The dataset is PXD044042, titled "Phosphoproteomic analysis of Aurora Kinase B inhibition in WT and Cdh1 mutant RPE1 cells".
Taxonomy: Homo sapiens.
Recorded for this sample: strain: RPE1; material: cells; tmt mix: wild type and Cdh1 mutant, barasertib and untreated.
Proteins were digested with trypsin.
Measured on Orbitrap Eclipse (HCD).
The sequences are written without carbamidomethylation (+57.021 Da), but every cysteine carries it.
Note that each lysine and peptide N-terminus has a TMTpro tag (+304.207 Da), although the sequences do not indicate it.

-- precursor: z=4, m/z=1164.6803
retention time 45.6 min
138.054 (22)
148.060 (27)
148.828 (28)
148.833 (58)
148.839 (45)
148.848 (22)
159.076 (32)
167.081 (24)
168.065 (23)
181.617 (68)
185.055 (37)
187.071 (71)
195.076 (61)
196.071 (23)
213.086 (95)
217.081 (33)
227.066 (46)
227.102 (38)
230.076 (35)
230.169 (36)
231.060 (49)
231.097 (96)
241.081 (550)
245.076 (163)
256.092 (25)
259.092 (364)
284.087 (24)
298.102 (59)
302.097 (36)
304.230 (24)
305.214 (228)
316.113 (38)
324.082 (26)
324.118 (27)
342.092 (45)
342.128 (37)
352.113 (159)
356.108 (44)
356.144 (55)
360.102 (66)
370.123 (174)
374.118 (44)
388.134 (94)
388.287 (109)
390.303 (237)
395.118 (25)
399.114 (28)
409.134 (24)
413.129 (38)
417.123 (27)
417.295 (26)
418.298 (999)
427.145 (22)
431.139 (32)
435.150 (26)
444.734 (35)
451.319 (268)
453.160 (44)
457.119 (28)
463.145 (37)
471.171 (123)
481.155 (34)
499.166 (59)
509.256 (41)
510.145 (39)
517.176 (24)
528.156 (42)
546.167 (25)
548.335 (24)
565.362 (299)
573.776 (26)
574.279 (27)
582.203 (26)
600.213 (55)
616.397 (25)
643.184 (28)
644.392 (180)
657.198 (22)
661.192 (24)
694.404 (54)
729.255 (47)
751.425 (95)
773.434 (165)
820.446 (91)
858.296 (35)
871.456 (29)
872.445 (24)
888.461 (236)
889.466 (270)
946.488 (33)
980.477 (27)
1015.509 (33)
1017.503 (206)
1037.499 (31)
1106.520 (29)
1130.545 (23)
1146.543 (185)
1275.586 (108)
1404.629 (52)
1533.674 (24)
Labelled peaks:
451.319: y(1) +K
565.362: y(2) +N
694.404: y(3) +E
751.425: y(4) +G
418.298: b(1) +L
644.392: b(3) +PE
773.434: b(4) +E
888.461: b(5) +D
1017.503: b(6) +E
1146.543: b(7) +E
1275.586: b(8) +E
1404.629: b(9) +E
1533.674: b(10) +E
548.335: y(2)-NH3
820.446: y(5)-H3PO4
980.477: y(6)-H3PO4
1037.499: y(7)-H3PO4
390.303: a(1)
616.397: a(3)
159.076: int. EG-CO
187.071: int. EG
217.081: int. ED-CO
227.066: int. ED-H2O
227.102: int. PE
230.076: int. DN
231.060: int. DD
231.097: int. EE-CO
241.081: int. EE-H2O
245.076: int. ED
259.092: int. EE
284.087: int. GED-H2O
298.102: int. EEG-H2O
302.097: int. GED
316.113: int. EEG
342.092: int. EDD-H2O
356.108: int. EED-H2O
356.144: int. PEE
360.102: int. EDD
370.123: int. EEE-H2O
374.118: int. EED
388.134: int. EEE
417.123: int. GEDD
431.139: int. EGED
471.171: int. PEED
517.176: int. EEEE
600.213: int. PEEDE
729.255: int. PEEDEE
305.214: intact tag
Suggested sequence: LPEEDEEEEEEEEEGEDDEDADNDDNS[Phospho]GCS[Phospho]GENK
P(correct): 90%
Error: -1.5 ppm
Matched intensity: 73%
Backbone bonds with an ion: 13 of 33
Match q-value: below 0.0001
Species: Homo sapiens
Order taken from the database: P2-E3, E11-S30